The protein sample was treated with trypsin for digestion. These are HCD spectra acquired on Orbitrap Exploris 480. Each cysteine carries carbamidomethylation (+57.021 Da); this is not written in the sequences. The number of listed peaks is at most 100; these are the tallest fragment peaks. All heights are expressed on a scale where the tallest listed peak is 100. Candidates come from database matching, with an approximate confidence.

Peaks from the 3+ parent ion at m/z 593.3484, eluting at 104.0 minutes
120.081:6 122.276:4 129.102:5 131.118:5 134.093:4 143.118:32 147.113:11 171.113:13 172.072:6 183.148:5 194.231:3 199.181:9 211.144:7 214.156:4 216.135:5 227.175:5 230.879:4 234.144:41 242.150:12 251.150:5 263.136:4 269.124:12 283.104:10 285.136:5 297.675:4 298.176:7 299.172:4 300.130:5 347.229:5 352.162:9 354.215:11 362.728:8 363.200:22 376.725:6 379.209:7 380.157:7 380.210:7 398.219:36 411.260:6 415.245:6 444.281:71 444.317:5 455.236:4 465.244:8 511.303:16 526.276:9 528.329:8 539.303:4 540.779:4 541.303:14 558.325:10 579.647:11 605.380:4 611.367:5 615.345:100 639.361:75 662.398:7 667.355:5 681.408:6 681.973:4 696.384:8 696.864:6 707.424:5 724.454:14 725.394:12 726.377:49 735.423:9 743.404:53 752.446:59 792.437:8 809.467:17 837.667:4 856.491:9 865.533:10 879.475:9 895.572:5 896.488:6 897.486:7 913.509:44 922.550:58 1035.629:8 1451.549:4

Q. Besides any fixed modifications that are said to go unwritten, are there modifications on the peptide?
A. No, none.

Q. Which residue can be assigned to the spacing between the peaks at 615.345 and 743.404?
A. The step is 128.059; glutamine (Q) has residue mass 128.059 and matches it.

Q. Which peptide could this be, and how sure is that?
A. LFHLQLLGLQGNPLSK, probability 0.99

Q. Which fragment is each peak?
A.
  120.081 Imm-F
  129.102 y1-H2O
  143.118 internal LG-CO
  147.113 y1
  171.113 internal LG
  172.072 internal GN
  183.148 internal PL-CO
  199.181 internal LL-CO
  211.144 internal PL
  214.156 internal LQ-CO
  216.135 y2-H2O
  227.175 internal LL
  234.144 y2
  242.150 internal LQ
  251.150 internal HL
  269.124 internal GNP
  285.136 internal FH
  298.176 internal PLS
  299.172 y6-H2O²⁺
  300.130 internal QGN
  347.229 y3
  363.200 y7-H2O²⁺
  376.725 b6²⁺
  379.209 internal HLQ
  380.210 b3-H2O
  398.219 b3
  444.281 y4
  511.303 b4
  526.276 internal FHLQ
  541.303 y5-NH3
  558.325 y5
  611.367 a5
  615.345 y6
  639.361 b5
  724.454 a6
  725.394 y7-H2O
  726.377 y7-NH3
  735.423 b6-NH3
  743.404 y7
  752.446 b6
  856.491 y8
  865.533 b7
  896.488 y9-NH3
  897.486 y9-NH3 isotope
  913.509 y9
  922.550 b8
  1035.629 b9

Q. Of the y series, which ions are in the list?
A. y1, y2, y3, y4, y5, y6, y7, y8 and y9.

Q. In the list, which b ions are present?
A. b3, b4, b5, b6, b7, b8 and b9.

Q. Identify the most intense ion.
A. The ion y6 gives the peak at m/z 615.345; it corresponds to the last 6 residues (GNPLSK), charge 1+.